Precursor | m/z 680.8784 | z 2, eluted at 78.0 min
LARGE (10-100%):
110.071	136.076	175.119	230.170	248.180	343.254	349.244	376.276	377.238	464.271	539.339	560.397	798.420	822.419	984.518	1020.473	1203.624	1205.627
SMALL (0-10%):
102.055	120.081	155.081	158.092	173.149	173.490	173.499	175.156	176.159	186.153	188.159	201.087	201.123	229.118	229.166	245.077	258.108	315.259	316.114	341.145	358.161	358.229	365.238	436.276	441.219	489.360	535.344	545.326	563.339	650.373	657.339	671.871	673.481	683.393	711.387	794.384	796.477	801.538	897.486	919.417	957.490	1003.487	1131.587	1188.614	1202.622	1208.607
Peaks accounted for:
| m/z | ion |
|---|---|
| 120.081 | immonium F |
| 136.076 | immonium Y |
| 230.170 | tag ion |
| 349.244 | a1 |
| 376.276 | y1 |
| 377.238 | b1 |
| 436.276 | a2 |
| 464.271 | b2 |
| 535.344 | a3 |
| 539.339 | y2 |
| 545.326 | b3-H2O |
| 563.339 | b3 |
| 650.373 | b4 |
| 671.871 | p-H2O 2+ |
| 711.387 | y4 |
| 798.420 | y5 |
| 822.419 | b6 |
| 897.486 | y6 |
| 984.518 | y7 |
Best hit: [TMT6plex]-FSVSGDYK[TMT6plex], probability 99%
Modifications: a TMT 6/10/11-plex tag on the N-terminus and a TMT 6/10/11-plex tag on K8
Elemental formula: C57[13C]8H99N11[15N]2O18
Calculated mass: 1359.7440 Da
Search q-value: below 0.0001
Residues whose order the peaks leave open: G5-D6
Looks chimeric with: [TMT6plex]-LPENLYNDR (2+, m/z 681.86): y1 175.119, b4 683.393, y6 794.384, b5 796.477, y8 1020.473, b8 1188.614

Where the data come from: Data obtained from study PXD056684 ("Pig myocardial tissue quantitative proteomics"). The sample is from Sus scrofa domesticus. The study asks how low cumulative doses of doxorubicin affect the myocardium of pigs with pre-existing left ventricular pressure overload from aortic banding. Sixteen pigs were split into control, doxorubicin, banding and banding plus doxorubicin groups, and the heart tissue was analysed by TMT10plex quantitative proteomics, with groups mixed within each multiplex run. The sample: strain: Large White; material: myocardial tissue. Digestion: trypsin. Tandem mass spectra were obtained on Orbitrap Fusion by means of HCD fragmentation.